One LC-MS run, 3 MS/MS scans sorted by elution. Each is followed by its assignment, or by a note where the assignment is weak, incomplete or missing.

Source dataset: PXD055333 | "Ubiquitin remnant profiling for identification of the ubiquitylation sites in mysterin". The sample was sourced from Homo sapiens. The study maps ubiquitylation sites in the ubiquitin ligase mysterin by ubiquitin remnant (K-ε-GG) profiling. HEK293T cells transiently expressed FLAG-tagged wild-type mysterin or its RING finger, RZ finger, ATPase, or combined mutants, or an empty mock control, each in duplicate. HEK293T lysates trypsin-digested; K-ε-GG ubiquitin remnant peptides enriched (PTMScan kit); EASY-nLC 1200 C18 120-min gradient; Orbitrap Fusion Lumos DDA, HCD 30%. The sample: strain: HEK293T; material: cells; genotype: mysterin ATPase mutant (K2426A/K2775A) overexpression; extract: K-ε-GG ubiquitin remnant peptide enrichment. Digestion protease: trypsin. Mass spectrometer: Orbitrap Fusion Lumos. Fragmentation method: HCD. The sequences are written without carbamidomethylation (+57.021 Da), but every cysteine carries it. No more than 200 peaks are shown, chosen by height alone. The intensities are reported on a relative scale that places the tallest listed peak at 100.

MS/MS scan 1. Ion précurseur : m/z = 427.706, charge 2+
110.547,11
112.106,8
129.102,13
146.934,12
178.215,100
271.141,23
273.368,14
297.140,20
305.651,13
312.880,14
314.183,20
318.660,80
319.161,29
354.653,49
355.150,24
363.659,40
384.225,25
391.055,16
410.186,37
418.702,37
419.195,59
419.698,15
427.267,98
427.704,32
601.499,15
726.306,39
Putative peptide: none found

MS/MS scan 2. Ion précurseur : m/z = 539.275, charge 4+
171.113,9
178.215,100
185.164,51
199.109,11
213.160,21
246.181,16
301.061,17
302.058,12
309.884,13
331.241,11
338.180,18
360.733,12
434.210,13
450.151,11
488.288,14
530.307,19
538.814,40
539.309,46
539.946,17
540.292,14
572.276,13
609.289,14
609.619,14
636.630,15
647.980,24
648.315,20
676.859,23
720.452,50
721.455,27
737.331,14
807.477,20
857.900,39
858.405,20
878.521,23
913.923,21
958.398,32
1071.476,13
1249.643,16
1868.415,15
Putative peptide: unknown

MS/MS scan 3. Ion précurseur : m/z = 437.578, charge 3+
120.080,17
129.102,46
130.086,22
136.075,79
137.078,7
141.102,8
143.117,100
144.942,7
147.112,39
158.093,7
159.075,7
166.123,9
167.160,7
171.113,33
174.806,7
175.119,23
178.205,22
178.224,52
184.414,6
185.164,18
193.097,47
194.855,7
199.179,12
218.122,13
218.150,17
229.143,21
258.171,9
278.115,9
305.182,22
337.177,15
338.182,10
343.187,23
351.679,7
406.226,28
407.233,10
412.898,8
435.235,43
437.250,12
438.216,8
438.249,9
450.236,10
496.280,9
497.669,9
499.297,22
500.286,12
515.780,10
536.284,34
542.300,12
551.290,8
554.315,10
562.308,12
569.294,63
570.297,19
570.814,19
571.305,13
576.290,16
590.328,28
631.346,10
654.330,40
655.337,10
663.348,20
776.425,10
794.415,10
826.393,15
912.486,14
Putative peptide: none found